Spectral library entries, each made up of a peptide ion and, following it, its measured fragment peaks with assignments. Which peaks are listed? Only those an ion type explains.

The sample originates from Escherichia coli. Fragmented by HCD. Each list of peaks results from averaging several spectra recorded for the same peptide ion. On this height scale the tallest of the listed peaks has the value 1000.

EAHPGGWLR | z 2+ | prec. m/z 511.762
685.377; 1000 y6+ / 110.072; 696 Imm-H / 338.145; 291 b3+ /
320.135; 195 b3-H2O+ / 175.119; 145 y1+ / 502.756; 142 prec-H2O++ /
411.721; 111 y7++ / 588.328; 93 y5+ / 159.091; 78 Imm-W /
343.194; 75 y6++ / 292.140; 72 internal HPG / 209.104; 49 internal AH /
668.353; 44 y6-NH3+ / 102.055; 39 a1+ / 235.119; 39 internal HP /
822.436; 29 y7+ / 173.092; 25 a2+ / 830.398; 25 b8-H2O+
Probability: 0.99

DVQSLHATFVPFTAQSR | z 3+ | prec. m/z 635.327
806.416; 1000 y7+ / 562.295; 496 y5+ / 120.081; 403 Imm-F /
217.134; 361 internal PF-CO / 709.364; 356 y6+ / 403.712; 257 y7++ /
245.129; 244 internal PF / 981.479; 237 b9-H2O+ / 187.108; 230 a2+ /
852.422; 181 b8+ / 834.410; 177 b8-H2O+ / 999.490; 177 b9+ /
110.072; 161 Imm-H / 175.119; 142 y1+ / 461.247; 135 y4+ /
751.374; 135 b7+ / 680.336; 125 b6+ / 394.707; 121 y7-H2O++ /
1098.558; 108 b10+ / 101.072; 72 Imm-Q / 201.124; 69 internal SL /
215.103; 63 b2+ / 788.406; 56 y7-H2O+ / 971.497; 55 a9+ /
346.177; 54 y6-H2O++ / 789.396; 51 y7-NH3+ / 390.210; 50 y3+ /
691.353; 50 y6-H2O+
Probability: 0.99